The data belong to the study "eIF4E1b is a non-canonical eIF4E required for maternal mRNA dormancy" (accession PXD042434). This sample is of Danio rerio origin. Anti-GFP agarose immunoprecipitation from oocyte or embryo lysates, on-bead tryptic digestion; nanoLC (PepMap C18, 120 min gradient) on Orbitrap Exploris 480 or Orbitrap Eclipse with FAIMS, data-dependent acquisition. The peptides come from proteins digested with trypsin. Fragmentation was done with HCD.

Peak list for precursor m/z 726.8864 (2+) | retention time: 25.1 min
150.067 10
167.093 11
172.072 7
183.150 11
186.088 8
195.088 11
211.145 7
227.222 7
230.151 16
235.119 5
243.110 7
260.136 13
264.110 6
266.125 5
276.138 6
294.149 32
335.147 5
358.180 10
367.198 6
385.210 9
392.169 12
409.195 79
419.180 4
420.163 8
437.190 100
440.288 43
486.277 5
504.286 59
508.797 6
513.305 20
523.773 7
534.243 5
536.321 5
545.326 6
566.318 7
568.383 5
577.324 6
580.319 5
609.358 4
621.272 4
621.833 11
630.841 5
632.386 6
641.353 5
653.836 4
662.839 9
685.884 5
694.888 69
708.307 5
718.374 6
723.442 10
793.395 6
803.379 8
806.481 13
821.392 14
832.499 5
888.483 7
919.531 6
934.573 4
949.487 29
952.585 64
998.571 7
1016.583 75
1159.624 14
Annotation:
y2	294.149
y4	504.286
y5	632.386
y7	832.499
y8	919.531
y9	1016.583
y9^2	508.797
y10^2	577.324
y12^2	641.353
b2	172.072
b3	243.110
b5	437.190
b6	534.243
b7	621.272
b8	708.307
b9	821.392
b10	949.487
b11^2	523.773
b12	1159.624
b12^2	580.319
b13^2	653.836
y2-CH4SO	230.151
y2-H2O	276.138
y4-CH4SO	440.288
y4-H2O	486.277
y5-CH4SO	568.383
y9-CH4SO	952.585
y9-H2O	998.571
y10-CH4SO^2	545.326
y12-CH4SO^2	609.358
b5-H2O	419.180
b5-NH3	420.163
b9-H2O	803.379
a5	409.195
a9	793.395
precursor-CH4SO^2	694.888
precursor-NH3^2	718.374
internal GH-CO	167.093
internal PI-CO	183.150
internal NA	186.088
internal GH	195.088
internal PI	211.145
internal HP	235.119
internal AGH	266.125
internal PIM[Oxidation]	358.180
internal PSSL	385.210
internal PSSLK	513.305
What it could be:
#1 GNAGHPSSLKPIM[Oxidation]K - 99%
Bonds covered: 12 of 13
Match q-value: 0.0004
Residues whose order the peaks leave open: G1-N2